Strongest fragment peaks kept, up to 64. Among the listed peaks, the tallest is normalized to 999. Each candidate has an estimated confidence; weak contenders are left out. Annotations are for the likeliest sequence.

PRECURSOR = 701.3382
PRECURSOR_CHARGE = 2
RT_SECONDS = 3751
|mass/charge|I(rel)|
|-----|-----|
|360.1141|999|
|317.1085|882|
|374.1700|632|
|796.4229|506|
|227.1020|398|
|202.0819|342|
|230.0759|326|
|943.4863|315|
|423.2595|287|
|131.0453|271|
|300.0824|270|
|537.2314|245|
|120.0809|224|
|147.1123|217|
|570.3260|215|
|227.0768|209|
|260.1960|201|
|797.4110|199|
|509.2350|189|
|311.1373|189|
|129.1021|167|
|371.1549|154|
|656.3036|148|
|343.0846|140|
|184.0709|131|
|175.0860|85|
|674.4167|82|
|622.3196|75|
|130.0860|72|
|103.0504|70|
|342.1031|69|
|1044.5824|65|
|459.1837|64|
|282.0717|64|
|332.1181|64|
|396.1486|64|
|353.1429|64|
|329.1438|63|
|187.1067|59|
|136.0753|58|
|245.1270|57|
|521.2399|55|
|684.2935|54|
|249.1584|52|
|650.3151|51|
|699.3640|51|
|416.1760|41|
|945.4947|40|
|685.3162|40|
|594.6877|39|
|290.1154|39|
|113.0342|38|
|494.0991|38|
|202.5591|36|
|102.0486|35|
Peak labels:
  360.1141 b3
  374.1700 internal FPE
  796.4229 y6
  227.1020 internal PE
  202.0819 internal ND-CO
  230.0759 internal ND
  943.4863 y7
  423.2595 y3
  131.0453 b1
  537.2314 internal PEFY
  120.0809 immonium F
  147.1123 y1
  570.3260 y4
  227.0768 b2-H2O
  260.1960 y2
  311.1373 internal FY
  129.1021 y1-H2O
  343.0846 b3-NH3
  130.0860 y1-NH3
  103.0504 a1
  342.1031 b3-H2O
  459.1837 b4
  332.1181 a3
  329.1438 internal NDV
  136.0753 immonium Y
  245.1270 internal FP
  521.2399 internal FPEF
  650.3151 internal PEFYL
  699.3640 y5
Leading candidate: [+43.0058]-SNDVFPEFYLK
Probability correct: 0.99
Modifications: carbamylation on the N-terminus; Chemical formula: C66H92N14O20; Theoretical neutral mass: 1400.6612 Da; Precursor error: +0.4 ppm; Explained intensity: 69%; Backbone bonds with an ion: 9 of 10; Source protein: Collagen alpha-3(VI) chain (COL6A3, P12111); Species: Homo sapiens; Stretches of unproven order: N2-D3

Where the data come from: The sample was obtained from Homo sapiens. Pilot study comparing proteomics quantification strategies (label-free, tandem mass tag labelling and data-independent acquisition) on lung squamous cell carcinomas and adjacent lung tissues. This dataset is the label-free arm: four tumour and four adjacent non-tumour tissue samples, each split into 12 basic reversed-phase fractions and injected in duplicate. Sample conditions: material: lung tissue; clinical group: lung squamous cell carcinoma tumor; method: label-free LC-MS/MS, Q Exactive, basic reversed-phase fractionation; fraction: bRPLC fraction 08. Ion dissociation was performed by HCD.